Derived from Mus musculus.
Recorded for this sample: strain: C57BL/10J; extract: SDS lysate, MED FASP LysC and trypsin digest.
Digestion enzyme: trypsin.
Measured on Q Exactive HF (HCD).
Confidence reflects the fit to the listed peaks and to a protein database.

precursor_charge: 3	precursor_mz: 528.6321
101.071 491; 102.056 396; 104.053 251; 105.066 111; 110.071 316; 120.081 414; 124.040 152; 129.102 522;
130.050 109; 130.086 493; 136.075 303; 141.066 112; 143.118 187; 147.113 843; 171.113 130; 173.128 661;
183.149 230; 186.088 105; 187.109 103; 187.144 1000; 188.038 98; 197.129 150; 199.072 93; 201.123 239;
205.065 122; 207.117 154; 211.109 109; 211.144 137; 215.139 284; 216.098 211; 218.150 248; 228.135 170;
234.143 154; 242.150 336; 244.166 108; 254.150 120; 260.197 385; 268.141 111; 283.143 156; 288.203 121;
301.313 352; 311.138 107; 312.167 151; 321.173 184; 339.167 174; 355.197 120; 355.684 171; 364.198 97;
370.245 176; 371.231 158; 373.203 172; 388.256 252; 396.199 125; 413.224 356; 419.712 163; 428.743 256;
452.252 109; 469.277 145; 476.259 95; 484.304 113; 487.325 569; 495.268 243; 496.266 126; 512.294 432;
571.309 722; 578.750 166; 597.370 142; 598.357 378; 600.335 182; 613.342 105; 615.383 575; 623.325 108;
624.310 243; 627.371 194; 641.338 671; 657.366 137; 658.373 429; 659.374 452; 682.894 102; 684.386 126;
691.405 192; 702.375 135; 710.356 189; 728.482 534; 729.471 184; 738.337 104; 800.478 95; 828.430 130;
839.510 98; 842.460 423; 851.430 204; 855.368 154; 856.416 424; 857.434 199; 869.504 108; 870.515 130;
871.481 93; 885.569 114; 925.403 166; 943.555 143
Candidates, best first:
1. QRQVESQLQVQLK (99%)
Mods: none
Matched intensity: 38%
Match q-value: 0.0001
Explained peaks: 101.071 = a_1, 102.056 = immonium E, 129.102 = y_1-H2O, 130.086 = y_1-NH3, 147.113 = y_1, 207.117 = b_3++, 244.166 = y_4++, 260.197 = y_2, 268.141 = b_2-NH3, 312.167 = b_5-H2O++, 321.173 = b_5++, 355.684 = b_6-H2O++, 370.245 = y_3-H2O, 371.231 = y_3-NH3, 388.256 = y_3, 396.199 = b_3-NH3, 413.224 = b_3, 419.712 = b_7-H2O++, 469.277 = int. QLQV, 476.259 = b_8-H2O++, 487.325 = y_4, 495.268 = b_4-NH3, 512.294 = b_4, 598.357 = y_5-NH3, 613.342 = a_5, 615.383 = y_5, 623.325 = b_5-H2O, 624.310 = b_5-NH3, 641.338 = b_5, 710.356 = b_6-H2O, 943.555 = y_8